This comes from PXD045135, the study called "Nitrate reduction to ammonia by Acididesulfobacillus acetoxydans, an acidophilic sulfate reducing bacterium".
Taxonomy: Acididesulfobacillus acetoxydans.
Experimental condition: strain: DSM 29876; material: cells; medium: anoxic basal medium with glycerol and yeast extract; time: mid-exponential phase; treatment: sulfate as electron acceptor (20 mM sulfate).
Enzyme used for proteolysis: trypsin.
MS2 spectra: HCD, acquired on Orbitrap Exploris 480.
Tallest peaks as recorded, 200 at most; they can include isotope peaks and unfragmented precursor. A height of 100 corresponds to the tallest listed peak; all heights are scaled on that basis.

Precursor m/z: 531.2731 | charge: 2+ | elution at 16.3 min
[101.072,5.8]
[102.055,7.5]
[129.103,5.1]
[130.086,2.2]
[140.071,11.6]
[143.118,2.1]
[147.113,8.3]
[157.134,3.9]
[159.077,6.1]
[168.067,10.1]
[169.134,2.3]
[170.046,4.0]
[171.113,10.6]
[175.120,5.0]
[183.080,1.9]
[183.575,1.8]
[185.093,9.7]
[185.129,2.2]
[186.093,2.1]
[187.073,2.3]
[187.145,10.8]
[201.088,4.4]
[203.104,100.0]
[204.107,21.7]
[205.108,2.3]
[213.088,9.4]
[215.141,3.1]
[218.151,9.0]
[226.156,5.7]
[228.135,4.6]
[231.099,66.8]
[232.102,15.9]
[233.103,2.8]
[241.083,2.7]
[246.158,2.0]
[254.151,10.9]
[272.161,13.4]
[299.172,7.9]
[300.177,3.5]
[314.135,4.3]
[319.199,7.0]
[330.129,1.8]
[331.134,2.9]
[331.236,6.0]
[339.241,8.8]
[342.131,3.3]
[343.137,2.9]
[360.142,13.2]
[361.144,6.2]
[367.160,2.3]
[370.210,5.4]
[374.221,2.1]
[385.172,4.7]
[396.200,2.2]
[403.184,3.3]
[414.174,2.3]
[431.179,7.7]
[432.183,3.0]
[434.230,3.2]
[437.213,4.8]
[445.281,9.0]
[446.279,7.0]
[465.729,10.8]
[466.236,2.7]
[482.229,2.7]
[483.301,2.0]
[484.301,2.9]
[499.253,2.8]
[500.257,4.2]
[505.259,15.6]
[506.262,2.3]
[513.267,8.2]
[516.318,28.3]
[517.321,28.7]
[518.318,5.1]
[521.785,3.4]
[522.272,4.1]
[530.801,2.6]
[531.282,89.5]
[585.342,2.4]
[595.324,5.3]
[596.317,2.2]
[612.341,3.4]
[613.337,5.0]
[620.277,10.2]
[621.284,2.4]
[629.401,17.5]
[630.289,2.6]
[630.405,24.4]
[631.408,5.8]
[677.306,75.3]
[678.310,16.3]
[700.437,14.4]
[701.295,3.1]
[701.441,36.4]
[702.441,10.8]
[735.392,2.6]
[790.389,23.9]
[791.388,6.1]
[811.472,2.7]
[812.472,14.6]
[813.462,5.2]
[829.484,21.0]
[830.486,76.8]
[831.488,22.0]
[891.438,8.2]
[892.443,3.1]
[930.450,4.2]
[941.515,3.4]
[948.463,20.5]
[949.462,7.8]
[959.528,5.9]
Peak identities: 101.072 = imm Q; 143.118 = a(2); 171.113 = b(2); 175.120 = y(1); 246.158 = y(2); 254.151 = b(3)-H2O; 272.161 = b(3); 374.221 = y(3); 437.213 = y(8)-H2O^2; 465.729 = y(9)-H2O^2; 505.259 = y(4); 506.262 = y(4) isotope; 522.272 = precursor-H2O^2; 620.277 = y(5); 621.284 = y(5) isotope; 677.306 = y(6); 678.310 = y(6) isotope; 790.389 = y(7); 791.388 = y(7) isotope; 891.438 = y(8); 892.443 = y(8) isotope; 930.450 = y(9)-H2O; 948.463 = y(9); 949.462 = y(9) isotope
Top hit: LGTLGDMQAR
Estimated probability: 0.90
Mods: none
Calculated mass: 1060.5335 Da
Matched intensity: 22%
Backbone bonds with an ion: 9 of 9
From protein: FAD-dependent pyridine nucleotide-disulfide oxidoreductase (DEACI_0789, A0A8S0WHM5)
Location: 323-332
Organism: Acididesulfobacillus acetoxydans
Measured neutral mass: 1060.532 Da
Residues whose order the peaks leave open: none
Probably co-isolated: TEEAIANLAK (2+), giving 147.113 = y(1); 218.151 = y(2); 231.099 = b(2); 331.236 = y(3); 360.142 = b(3); 431.179 = b(4); 445.281 = y(4); 516.318 = y(5); 629.401 = y(6); 700.437 = y(7); 829.484 = y(8)